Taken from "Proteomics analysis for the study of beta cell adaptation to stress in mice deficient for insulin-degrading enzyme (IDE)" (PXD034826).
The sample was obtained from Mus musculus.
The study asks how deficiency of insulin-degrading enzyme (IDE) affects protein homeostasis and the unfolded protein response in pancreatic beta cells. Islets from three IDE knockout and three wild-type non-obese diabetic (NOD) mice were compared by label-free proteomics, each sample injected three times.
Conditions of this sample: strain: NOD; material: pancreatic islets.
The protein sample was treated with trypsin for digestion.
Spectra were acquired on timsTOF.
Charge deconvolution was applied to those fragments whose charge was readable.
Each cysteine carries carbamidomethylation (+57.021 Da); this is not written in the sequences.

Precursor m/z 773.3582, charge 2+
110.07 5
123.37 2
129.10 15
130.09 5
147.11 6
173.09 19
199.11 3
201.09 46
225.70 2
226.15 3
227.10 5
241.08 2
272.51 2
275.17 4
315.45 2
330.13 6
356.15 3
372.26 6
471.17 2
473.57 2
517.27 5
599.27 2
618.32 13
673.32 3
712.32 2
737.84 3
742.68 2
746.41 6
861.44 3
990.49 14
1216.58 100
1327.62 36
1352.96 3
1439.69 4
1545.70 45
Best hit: AEEPEEDKTGGQGAK
Confidence in the match: very high
PTMs: none; Calculated monoisotopic mass: 1544.6954 Da; Precursor error: +4.1 ppm; Protein match: Protein Noxp20 (Fam114a1, Q9D281); Protein positions: 425-439; Organism: Mus musculus; Residues whose order the peaks leave open: P4-E5, G10-Q12, G13-A14
Ion assignments:
y1	147.11
y3	275.17
y6	517.27
y7	618.32
y8	746.41
y9	861.44
y10	990.49
y12	1216.58
y14 2+	737.84
b2	201.09
b3	330.13
y1-H2O	129.10
y1-NH3	130.09
y13-H2O	1327.62
a2	173.09
parent	1545.70
int. EP-CO	199.11
int. EP	227.10
int. EEP	356.15
int. PEED	471.17